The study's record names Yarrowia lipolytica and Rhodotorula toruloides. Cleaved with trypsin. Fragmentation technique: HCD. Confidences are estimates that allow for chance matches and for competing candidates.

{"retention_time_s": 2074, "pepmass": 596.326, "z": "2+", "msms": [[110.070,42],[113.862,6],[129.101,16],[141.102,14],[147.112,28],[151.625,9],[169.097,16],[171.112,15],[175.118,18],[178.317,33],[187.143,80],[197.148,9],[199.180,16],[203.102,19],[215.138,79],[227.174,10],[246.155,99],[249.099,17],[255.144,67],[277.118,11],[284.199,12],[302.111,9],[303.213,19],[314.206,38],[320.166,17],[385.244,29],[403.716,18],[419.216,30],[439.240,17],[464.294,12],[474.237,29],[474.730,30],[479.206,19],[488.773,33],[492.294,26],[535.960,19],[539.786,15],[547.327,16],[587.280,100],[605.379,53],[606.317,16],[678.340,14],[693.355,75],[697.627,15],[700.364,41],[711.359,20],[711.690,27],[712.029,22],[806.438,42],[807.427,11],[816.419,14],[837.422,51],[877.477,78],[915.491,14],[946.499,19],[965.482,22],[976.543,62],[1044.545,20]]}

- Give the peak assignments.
  175.118,y1
246.155,y2
587.280,y5
700.364,y6
837.422,y7
419.216,y7^2+
965.482,y8
539.786,y9^2+
227.174,b2
492.294,b4
605.379,b5
946.499,b8
474.237,y8-H2O^2+
474.730,y8-NH3^2+
199.180,a2
110.070,immonium H

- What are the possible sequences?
  #1 LLQHLPEDAR (near certain, 99%)